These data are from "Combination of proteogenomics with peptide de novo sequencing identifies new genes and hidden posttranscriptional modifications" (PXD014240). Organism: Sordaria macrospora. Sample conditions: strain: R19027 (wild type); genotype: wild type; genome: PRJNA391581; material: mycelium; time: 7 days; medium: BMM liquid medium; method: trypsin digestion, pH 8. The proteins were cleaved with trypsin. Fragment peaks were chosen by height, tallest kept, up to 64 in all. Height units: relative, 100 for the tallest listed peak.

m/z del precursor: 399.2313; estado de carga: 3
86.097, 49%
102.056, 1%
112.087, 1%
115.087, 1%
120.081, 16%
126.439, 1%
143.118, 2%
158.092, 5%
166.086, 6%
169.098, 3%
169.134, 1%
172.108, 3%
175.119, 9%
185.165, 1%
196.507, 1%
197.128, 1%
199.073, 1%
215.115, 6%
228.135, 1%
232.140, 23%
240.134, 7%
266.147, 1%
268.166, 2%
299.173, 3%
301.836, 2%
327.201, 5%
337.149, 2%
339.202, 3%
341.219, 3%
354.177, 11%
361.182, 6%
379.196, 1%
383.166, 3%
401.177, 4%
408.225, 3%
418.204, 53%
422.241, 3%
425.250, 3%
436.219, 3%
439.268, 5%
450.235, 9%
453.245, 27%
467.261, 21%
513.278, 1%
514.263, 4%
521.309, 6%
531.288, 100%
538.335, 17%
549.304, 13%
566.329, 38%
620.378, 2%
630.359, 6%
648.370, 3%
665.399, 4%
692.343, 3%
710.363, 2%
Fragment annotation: y5 531.288 | y4 418.204 | imm(L/I) 86.097 | b6 566.329 | b5 453.245 | y2 232.140 | PAANL internal 467.261 | a6 538.335 | b6-NH3 549.304 | PAAN internal 354.177 | y1 175.119 | PAA internal 240.134 | y2-NH3 215.115 | y6 630.359 | y3 361.182 | NLV internal 327.201 | y1-NH3 158.092 | y4-NH3 401.177 | b7 665.399 | y5-NH3 514.263 | a5 425.250 | b5-NH3 436.219 | ANL internal 299.173 | b4 339.202 | PA internal 169.098 | b7-NH3 648.370 | b3 268.166 | b2 197.128 | a2 169.134 | y5²⁺ 266.147 | imm(R-NH3) 112.087 | y5-H2O 513.278 | NL internal 228.135 | imm(E) 102.056
Candidates, best first:
#1 VPAANLVLGEGR (0.99)
Mods: none
Elemental formula: C52H90N16O16
Theoretical neutral mass: 1194.6721 Da
Precursor error: -0.0 ppm
Cleavages seen: 10 of 11
Taxon: Sordaria macrospora
Measured neutral mass: 1194.672 Da